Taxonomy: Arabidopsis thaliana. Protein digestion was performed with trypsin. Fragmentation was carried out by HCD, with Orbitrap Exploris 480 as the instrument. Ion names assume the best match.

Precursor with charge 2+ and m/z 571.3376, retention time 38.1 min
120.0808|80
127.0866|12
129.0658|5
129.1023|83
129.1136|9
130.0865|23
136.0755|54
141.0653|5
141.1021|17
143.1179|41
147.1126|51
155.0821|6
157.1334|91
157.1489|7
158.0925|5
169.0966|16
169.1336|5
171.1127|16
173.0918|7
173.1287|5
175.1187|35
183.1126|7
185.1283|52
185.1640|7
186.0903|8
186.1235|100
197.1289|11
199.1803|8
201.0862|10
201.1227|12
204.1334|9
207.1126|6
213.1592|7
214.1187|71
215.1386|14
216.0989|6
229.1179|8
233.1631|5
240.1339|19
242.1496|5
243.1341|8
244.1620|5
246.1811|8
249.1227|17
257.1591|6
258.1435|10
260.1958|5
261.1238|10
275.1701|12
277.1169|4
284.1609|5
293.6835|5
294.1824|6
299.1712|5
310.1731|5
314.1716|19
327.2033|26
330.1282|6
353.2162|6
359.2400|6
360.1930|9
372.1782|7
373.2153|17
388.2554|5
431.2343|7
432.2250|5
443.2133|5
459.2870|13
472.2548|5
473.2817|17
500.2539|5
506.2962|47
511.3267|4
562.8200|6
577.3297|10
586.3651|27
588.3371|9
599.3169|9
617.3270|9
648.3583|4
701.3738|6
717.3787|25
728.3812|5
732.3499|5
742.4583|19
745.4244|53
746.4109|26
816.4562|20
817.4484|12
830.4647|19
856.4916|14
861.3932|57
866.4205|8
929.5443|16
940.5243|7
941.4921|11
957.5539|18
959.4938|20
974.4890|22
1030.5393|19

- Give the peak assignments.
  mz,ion
129.1136,imm(R)
157.1334,a2
158.0925,y1-NH3
175.1187,y1
185.1283,b2
293.6835,y5++
473.2817,y4
562.8200,precursor-NH3++
586.3651,y5
742.4583,y7
856.4916,y8
940.5243,y9-NH3
957.5539,y9

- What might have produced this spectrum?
  ALTNGVLGIQR (0.99)
Apparently also in the isolation window: LAELEEALQK, 2+, precursor 572.32. Ions: y1 147.1126, y2 275.1701, b3 314.1716, y3 388.2554, y5 588.3371, y6 717.3787, y7 830.4647, y9 1030.5393